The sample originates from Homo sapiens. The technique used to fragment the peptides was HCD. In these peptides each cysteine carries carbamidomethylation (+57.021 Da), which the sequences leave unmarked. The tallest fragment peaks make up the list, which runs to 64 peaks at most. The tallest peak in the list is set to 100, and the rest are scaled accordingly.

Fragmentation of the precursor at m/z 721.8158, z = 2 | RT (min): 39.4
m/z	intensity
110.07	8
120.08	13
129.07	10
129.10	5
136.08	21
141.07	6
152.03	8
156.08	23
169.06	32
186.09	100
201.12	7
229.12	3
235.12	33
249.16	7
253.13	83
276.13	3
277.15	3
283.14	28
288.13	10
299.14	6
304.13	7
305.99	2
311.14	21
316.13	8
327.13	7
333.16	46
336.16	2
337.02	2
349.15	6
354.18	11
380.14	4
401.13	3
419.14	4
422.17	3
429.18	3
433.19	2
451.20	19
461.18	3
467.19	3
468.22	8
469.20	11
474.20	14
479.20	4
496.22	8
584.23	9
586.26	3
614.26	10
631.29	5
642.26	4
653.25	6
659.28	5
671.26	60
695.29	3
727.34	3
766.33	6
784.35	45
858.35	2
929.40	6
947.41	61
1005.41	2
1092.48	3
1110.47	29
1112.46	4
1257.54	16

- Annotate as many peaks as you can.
  156.08 (y1 +H), 253.13 (y2 +P), 354.18 (y3 +T), 469.20 (y4 +D), 584.23 (y5 +D), 671.26 (y6 +S), 784.35 (y7 +I), 947.41 (y8 +Y), 1110.47 (y9 +Y), 1257.54 (y10 +F), 186.09 (b2 +GQ), 333.16 (b3 +F), 496.22 (b4 +Y), 659.28 (b5 +Y), 235.12 (y2-H2O), 336.16 (y3-H2O), 451.20 (y4-H2O), 653.25 (y6-H2O), 766.33 (y7-H2O), 929.40 (y8-H2O), 169.06 (b2-NH3), 316.13 (b3-NH3), 479.20 (b4-NH3), 642.26 (b5-NH3), 468.22 (a4), 631.29 (a5), 201.12 (int. IS), 249.16 (int. YI-CO), 276.13 (int. QF), 277.15 (int. YI), 283.14 (int. FY-CO), 299.14 (int. YY-CO), 311.14 (int. FY), 327.13 (int. YY), 419.14 (int. SDDT), 474.20 (int. FYY), 110.07 (imm(H)), 120.08 (imm(F)), 136.08 (imm(Y))

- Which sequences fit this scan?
  GQFYYISDDTPH, 0.99

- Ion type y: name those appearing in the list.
  y1, y2, y3, y4, y5, y6, y7, y8, y9 and y10.

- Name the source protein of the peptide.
  3 beta-hydroxysteroid dehydrogenase/Delta 5-->4-isomerase type 1 (HSD3B1, P14060), residues 251 to 262 (other genes whose proteins hold it: 1).

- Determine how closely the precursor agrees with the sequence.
  The mass error is +1.4 ppm, as the calculated m/z is 721.8148.

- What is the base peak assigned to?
  The signal at m/z 186.09 is annotated b2: the first 2 residues (GQ), charge 1+.